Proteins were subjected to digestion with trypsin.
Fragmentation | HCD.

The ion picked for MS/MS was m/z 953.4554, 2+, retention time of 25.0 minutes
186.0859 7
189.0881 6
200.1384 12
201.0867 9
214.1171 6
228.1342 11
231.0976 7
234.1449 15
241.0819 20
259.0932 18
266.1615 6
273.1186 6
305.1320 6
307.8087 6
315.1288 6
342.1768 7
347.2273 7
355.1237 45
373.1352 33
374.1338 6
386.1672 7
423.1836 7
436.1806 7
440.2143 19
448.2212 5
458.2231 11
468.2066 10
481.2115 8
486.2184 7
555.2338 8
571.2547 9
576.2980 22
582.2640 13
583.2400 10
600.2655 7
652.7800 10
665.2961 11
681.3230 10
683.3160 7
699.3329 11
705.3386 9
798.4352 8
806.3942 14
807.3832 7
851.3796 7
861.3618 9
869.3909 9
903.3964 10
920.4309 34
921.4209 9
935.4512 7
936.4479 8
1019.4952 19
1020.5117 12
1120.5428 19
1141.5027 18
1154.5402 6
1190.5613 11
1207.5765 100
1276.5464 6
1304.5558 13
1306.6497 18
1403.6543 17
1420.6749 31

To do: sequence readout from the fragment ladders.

Precursor neutral mass is 1904.896 Da (m/z 953.4554, charge state 2+).

For the y series, read from the C-terminus and start from water plus a proton (19.018):
y2 234.1449: +215.1271 = a gap, perhaps K + S
y3 347.2273: +113.0824 = L/I
y5 576.2980: +229.0707 = a gap, perhaps D + N
y6 705.3386: +129.0406 = E
y7 806.3942: +101.0556 = T
y8 920.4309: +114.0367 = N
y9 1019.4952: +99.0643 = V
y10 1120.5428: +101.0476 = T
y11 1207.5765: +87.0337 = S
y12 1306.6497: +99.0732 = V
y13 1420.6749: +114.0252 = N
Interval from the last y ion to the full peptide (MH+): 485.23 = an open gap

b series, N-terminal end first, starting from the mass of a proton (1.007):
b2 259.0932: +258.0859 = perhaps E + E
b3 373.1352: +114.0420 = N
b4 486.2184: +113.0832 = L/I
b5 600.2655: +114.0471 = N
b6 699.3329: +99.0674 = V

These steps get as far as (258.0859 Da)NLNVSTVNTE(229.0707 Da)L(215.1271 Da), leaving the gaps open. L = Leu or Ile.

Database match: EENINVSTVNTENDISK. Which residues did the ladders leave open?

258.0859 = EE (calculated 258.085)
229.0707 = ND (calculated 229.070)
215.1271 = SK (calculated 215.127)
Its calculated mass is 1904.896 Da, and the precursor gives 1904.896.

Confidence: secure
Annotated peaks: int(ST) = 189.0881, int(NI-CO) = 200.1384, int(NV) = 214.1171, int(NI) = 228.1342, a2 = 231.0976, y2 = 234.1449, b2-H2O = 241.0819, b2 = 259.0932, int(NIN) = 342.1768, y3 = 347.2273, b3-H2O = 355.1237, b3 = 373.1352, a4 = 458.2231, b4-H2O = 468.2066, b4 = 486.2184, y5 = 576.2980, b5-NH3 = 583.2400, b5 = 600.2655, b6-H2O = 681.3230, b6 = 699.3329, y6 = 705.3386, y7 = 806.3942, b8-H2O = 869.3909, y8-NH3 = 903.3964, y8 = 920.4309, y9 = 1019.4952, y10 = 1120.5428, y11-NH3 = 1190.5613, y11 = 1207.5765, y12 = 1306.6497, y13-NH3 = 1403.6543, y13 = 1420.6749